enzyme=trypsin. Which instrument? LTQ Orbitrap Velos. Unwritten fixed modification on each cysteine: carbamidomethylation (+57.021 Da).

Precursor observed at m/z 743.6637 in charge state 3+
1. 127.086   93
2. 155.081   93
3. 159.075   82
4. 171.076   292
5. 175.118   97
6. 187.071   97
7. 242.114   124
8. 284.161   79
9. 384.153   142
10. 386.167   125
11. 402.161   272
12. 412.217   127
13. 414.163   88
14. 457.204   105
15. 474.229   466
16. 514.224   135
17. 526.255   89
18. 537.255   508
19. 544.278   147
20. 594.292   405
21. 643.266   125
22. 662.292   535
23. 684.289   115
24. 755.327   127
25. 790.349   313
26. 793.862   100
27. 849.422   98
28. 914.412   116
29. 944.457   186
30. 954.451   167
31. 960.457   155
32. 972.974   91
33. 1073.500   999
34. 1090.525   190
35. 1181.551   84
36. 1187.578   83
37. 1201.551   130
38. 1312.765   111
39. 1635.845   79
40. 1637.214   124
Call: GDTGAP[Oxidation]GAP[Oxidation]GSQGAP[Oxidation]GLQGMP[Oxidation]GER - uncertain, 40%
Fragment matches: {"159.075": "int(TG)", "171.076": "int(P[Oxidation]G)", "175.118": "y1", "187.071": "int(GE)", "242.114": "int(GAP[Oxidation])", "284.161": "int(P[Oxidation]GL)", "384.153": "b5-H2O", "386.167": "int(P[Oxidation]GSQ)", "402.161": "b5", "412.217": "int(P[Oxidation]GLQ)", "457.204": "y4-NH3", "474.229": "y4", "514.224": "int(P[Oxidation]GSQGA)", "537.255": "y10^2", "643.266": "b8", "662.292": "y6", "790.349": "y7", "793.862": "y16^2", "914.412": "y19^2", "960.457": "y9", "1073.500": "y10", "1201.551": "y12"}